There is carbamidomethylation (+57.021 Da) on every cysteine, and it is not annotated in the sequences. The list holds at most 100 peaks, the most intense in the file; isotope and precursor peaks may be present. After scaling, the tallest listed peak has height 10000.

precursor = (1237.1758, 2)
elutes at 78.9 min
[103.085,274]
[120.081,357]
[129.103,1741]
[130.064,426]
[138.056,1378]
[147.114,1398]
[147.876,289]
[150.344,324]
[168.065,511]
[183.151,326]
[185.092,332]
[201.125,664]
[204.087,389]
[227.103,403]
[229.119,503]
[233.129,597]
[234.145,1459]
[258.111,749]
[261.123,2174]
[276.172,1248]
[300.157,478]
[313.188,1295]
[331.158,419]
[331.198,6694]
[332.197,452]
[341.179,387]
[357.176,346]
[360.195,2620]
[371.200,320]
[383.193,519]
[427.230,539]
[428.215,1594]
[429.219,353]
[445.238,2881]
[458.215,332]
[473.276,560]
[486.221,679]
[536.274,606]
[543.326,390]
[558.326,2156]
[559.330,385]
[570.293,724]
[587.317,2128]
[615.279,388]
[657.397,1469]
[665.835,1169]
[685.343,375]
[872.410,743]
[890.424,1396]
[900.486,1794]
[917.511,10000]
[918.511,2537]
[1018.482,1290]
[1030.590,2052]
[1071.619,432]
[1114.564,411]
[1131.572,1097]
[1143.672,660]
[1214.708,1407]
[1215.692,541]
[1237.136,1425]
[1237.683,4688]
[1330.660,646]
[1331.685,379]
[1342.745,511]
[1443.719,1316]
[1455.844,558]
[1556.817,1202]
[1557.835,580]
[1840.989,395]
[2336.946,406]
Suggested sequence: DIAGEFKEQLQALIPYVLNPSK
Match confidence: almost certain, 99%
Next best: none in contention
Modified residues: none; Precursor mass error: +4.3 ppm; Cleavages seen: 17 of 21; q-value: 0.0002; Protein match: Atlastin-3 (ATL3, Q6DD88); Location: 284-305; Protein's organism: Homo sapiens
Fragment ions:
147.11 → y1
234.15 → y2
331.20 → y3
445.24 → y4
558.33 → y5
657.40 → y6
917.51 → y8
1030.59 → y9
1143.67 → y10
1214.71 → y11
1342.75 → y12
1455.84 → y13
229.12 → b2
300.16 → b3
357.18 → b4
486.22 → b5
890.42 → b8
1018.48 → b9
1131.57 → b10
1330.66 → b12
665.84 → b12^2
1443.72 → b13
1556.82 → b14
129.10 → y1-H2O
313.19 → y3-H2O
427.23 → y4-H2O
428.22 → y4-NH3
900.49 → y8-NH3
615.28 → b6-H2O
872.41 → b8-H2O
201.13 → a2
185.09 → int. PS
233.13 → int. PY-CO
258.11 → int. EQ
261.12 → int. PY
276.17 → int. FK
473.28 → int. IPYV
587.32 → int. PYVLN
120.08 → immonium F
429.22 → y4-NH3 iso1
559.33 → y5 iso1
918.51 → y8 iso1

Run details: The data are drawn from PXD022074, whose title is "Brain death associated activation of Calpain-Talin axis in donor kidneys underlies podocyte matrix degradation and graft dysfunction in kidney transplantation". The sample is from Homo sapiens. Sample details: run type: fraction series; material: kidney cortex biopsy, pooled; fraction: gel slice 13. The enzyme used for digestion was trypsin. The data come from Q Exactive HF.